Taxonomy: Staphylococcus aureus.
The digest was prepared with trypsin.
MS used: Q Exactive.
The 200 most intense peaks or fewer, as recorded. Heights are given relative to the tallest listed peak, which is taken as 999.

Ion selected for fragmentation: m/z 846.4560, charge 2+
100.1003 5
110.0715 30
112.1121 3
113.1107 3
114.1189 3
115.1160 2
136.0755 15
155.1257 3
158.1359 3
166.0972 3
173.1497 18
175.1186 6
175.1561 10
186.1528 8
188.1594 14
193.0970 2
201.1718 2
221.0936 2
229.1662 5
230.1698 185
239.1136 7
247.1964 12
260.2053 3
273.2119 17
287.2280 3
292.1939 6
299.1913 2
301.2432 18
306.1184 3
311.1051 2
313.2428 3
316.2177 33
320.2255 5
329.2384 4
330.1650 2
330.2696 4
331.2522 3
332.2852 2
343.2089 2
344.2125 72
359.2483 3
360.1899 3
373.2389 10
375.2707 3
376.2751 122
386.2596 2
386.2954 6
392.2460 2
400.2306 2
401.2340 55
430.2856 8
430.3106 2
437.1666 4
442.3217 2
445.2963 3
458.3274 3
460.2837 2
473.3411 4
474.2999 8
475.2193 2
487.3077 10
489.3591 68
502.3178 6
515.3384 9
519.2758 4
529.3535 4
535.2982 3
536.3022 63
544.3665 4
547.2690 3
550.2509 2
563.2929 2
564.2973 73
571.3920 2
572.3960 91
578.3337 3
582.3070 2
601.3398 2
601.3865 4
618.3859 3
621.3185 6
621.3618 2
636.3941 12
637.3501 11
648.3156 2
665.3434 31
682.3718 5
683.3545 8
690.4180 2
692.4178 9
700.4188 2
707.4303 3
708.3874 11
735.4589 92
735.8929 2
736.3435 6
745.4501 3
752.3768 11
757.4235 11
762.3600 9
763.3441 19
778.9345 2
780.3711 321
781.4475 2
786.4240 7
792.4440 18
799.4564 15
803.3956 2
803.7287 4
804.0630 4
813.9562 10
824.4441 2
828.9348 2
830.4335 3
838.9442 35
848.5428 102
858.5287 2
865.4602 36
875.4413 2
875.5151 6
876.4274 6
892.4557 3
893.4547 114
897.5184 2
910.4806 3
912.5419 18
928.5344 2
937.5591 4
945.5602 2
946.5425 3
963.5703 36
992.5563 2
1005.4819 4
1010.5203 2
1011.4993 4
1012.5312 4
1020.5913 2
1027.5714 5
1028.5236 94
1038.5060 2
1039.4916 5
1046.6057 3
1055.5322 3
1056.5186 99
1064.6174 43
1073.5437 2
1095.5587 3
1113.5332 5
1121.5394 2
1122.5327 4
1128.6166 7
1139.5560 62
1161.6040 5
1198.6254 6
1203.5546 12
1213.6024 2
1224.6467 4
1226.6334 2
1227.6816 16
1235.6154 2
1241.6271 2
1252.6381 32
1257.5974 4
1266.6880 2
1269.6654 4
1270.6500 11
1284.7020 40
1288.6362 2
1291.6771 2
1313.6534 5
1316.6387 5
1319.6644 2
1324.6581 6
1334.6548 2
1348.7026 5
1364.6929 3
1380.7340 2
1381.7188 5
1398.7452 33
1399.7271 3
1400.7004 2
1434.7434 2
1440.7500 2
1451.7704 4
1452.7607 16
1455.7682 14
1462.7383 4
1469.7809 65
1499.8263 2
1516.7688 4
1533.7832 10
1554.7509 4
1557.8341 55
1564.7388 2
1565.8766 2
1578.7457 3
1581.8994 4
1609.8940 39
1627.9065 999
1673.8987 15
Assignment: [TMT6plex]-NGYTDIYM[Oxidation]LK[TMT6plex], probability 99%
Modifications: a TMT 6/10/11-plex tag on the N-terminus, oxidation on M8 and a TMT 6/10/11-plex tag on K10
Molecular formula: C71[13C]8H124N14[15N]2O22S
Mass error: -1.9 ppm
Backbone bonds with an ion: 9 of 9
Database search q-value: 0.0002
Stretches of unproven order: none
Fragment ions: 136.08 is immonium Y; 230.17 is tag ion; 316.22 is a1; 330.17 is internal-TDI; 344.21 is b1; 359.25 is y1-17; 373.24 is a2; 376.28 is y1; 401.23 is b2; 437.17 is internal-GYTD; 489.36 is y2; 536.30 is a3; 547.27 is b3-17; 564.30 is b3; 572.40 is y3-64; 618.39 is y3-18; 636.39 is y3; 637.35 is a4; 648.32 is b4-17; 665.34 is b4; 735.46 is y4-64; 752.38 is a5; 762.36 is b5-18; 763.34 is b5-17; 780.37 is b5; 781.45 is y4-18; 799.46 is y4; 848.54 is y5-64; 865.46 is a6; 875.44 is b6-18; 876.43 is b6-17; 893.45 is b6; 912.54 is y5; 963.57 is y6-64; 1027.57 is y6; 1028.52 is a7; 1038.51 is b7-18; 1039.49 is b7-17; 1056.52 is b7; 1064.62 is y7-64; 1128.62 is y7; 1139.56 is b8-64; 1203.55 is b8; 1227.68 is y8-64; 1252.64 is b9-64; 1284.70 is y9-64; 1288.64 is a9; 1291.68 is y8; 1316.64 is b9; 1348.70 is y9